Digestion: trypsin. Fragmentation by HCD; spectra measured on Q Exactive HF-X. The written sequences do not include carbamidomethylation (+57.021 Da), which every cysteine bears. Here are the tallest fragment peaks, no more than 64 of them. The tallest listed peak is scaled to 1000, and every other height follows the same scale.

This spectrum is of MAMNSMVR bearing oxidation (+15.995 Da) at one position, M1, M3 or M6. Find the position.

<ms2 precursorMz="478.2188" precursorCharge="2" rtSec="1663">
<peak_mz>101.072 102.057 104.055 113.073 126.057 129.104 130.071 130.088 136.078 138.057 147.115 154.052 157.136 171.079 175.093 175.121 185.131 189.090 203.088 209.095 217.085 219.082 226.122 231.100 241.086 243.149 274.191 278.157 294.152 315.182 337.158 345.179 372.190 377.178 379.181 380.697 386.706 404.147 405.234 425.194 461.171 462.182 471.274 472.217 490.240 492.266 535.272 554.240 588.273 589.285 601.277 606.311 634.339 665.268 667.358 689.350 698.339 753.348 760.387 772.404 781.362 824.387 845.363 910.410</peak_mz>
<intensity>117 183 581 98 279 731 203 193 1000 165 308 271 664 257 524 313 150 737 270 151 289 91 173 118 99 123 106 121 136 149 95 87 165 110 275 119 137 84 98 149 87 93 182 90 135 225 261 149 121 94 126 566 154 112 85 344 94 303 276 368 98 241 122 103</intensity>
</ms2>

It is on M3, making the peptide MAM[Oxidation]NSMVR. Fits M3, not M1: b_2 at 203.088, y_6 at 753.348 and y_7 at 824.387. The evidence from y_3 at 405.234, y_4 at 492.266 and y_5 at 606.311 fits M3 and not M6.

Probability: 0.99
Peak labels: {"y_1": 175.121, "y_2": 274.191, "y_3": 405.234, "y_4": 492.266, "y_5": 606.311, "y_6": 753.348, "y_6 2+": 377.178, "y_7": 824.387, "b_2": 203.088, "y_5-NH3": 589.285, "y_6-CH4SO": 689.350, "y_6-CH4SO 2+": 345.179, "y_7-CH4SO": 760.387, "a_2": 175.093, "immonium M": 104.055}
Likely interfering peptide: SENKEYQEMM[Oxidation]K [z=3] - y_1 147.115, b_2 217.085, y_2 294.152, y_3 425.194, y_4 554.240, b_5 588.273, y_6 845.363